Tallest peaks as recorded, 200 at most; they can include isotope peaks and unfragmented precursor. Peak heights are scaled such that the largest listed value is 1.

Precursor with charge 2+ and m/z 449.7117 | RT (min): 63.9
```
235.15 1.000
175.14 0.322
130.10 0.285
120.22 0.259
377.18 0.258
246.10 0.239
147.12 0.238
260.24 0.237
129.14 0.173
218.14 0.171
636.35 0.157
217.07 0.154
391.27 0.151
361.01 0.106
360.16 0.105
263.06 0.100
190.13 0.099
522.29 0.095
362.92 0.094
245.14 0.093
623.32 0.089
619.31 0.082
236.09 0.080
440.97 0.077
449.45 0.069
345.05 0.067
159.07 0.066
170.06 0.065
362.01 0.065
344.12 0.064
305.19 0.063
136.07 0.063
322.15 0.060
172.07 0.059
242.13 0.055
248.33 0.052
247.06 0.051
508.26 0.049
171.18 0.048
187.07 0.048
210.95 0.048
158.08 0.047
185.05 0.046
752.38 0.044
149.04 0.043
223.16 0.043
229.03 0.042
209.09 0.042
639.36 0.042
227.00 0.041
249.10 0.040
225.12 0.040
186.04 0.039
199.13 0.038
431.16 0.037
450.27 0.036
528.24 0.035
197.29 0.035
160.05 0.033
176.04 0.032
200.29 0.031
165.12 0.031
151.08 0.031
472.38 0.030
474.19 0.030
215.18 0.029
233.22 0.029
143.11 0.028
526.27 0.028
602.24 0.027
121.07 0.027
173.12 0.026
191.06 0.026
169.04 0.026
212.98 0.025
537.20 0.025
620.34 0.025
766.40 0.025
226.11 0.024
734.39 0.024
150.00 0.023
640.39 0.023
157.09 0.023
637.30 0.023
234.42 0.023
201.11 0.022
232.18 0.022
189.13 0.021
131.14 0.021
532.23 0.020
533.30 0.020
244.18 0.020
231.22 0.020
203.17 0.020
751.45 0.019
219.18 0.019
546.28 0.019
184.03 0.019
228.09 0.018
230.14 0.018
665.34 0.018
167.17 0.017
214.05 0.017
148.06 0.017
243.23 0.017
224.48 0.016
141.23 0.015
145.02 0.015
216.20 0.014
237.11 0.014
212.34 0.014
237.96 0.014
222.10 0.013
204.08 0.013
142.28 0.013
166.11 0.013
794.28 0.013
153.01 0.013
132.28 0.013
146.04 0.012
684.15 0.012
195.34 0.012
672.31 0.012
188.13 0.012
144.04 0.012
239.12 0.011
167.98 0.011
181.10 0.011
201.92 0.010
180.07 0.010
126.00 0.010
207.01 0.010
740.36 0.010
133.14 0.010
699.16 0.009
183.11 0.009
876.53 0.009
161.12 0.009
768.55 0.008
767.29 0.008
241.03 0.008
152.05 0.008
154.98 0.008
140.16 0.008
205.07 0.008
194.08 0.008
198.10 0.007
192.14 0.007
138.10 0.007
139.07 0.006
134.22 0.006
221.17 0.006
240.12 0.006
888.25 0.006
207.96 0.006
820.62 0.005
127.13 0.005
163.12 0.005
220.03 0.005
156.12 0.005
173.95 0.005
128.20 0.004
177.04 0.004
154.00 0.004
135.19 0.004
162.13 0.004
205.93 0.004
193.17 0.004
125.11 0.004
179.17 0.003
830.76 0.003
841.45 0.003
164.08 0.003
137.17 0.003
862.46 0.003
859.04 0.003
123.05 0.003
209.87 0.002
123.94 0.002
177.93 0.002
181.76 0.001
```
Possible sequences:
#1 DFNMMLK (prob. 99%)
Modifications: none
Theoretical neutral mass: 897.4088 Da
Error: +0.0 ppm
Share of listed intensity explained: 45%
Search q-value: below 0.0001
Organism: Mycolicibacterium smegmatis
Precursor neutral mass: 897.409 Da
Order not shown by the fragments: D1-F2
Assignments: y1 147.12, y2 260.24, y3 391.27, y4 522.29, y5 636.35, b2 263.06, b3 377.18, b4 508.26, b6 752.38, y1-H2O 129.14, y1-NH3 130.10, y5-NH3 619.31, y6-NH3 766.40, b2-H2O 245.14, b2-NH3 246.10, b3-NH3 360.16, b6-H2O 734.39, a2 235.15, imm. F 120.22, y5-NH3 iso1 620.34, y5 iso1 637.30, y6-NH3 iso1 767.29

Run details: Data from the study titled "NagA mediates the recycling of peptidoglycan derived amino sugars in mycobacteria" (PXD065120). Origin (species): Mycolicibacterium smegmatis. Recorded for this sample: material: whole cells; medium: Middlebrook 7H9; time: mid-exponential phase (OD600 0.8); genotype: nagA deletion mutant. Cleavage enzyme: trypsin. MS/MS acquired on Orbitrap Fusion. Fragment masses are of low resolution, good to about 0.5 m/z.